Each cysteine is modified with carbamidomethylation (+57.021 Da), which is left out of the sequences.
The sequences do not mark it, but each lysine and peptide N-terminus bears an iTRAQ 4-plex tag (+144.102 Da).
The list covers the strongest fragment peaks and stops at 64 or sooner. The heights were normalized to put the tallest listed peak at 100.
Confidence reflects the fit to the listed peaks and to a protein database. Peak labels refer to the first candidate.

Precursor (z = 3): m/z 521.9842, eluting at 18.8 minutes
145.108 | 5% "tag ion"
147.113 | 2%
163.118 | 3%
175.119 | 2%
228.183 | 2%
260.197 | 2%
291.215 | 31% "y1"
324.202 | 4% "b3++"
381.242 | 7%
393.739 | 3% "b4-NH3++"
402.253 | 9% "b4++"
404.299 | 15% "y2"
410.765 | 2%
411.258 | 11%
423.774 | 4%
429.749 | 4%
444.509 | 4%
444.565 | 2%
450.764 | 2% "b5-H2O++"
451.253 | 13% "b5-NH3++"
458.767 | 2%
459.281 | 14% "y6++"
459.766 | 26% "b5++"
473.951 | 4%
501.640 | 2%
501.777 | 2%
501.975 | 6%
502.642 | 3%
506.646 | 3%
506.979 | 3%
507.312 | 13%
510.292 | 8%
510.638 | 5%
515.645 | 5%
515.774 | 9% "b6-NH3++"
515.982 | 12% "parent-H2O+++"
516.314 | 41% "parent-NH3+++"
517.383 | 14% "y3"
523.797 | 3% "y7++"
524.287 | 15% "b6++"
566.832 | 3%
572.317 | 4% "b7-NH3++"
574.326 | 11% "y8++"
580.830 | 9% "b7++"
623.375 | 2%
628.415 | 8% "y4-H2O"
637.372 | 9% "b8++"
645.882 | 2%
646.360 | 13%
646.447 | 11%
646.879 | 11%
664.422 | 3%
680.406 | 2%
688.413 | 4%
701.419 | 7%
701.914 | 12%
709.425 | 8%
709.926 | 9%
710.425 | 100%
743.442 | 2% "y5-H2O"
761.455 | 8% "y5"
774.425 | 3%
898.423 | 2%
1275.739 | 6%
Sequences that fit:
- KTERDELLK [99%]
Molecular formula: C60[13C]9H122N17[15N]3O20
Intensity explained: 47%
Backbone bonds with an ion: 8 of 8
Protein match: Programmed cell death 6-interacting protein (PDCD6IP, Q8WUM4)

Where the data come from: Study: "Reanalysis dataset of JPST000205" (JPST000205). This sample is of Homo sapiens origin. Conditions of this sample: strain: HCT116; material: cells; health: colorectal cancer; itraq mix: metastatic clone (116, 117) vs non-metastatic parent clone (114, 115). Peptides were generated by digestion with trypsin. Run on LTQ Orbitrap Velos.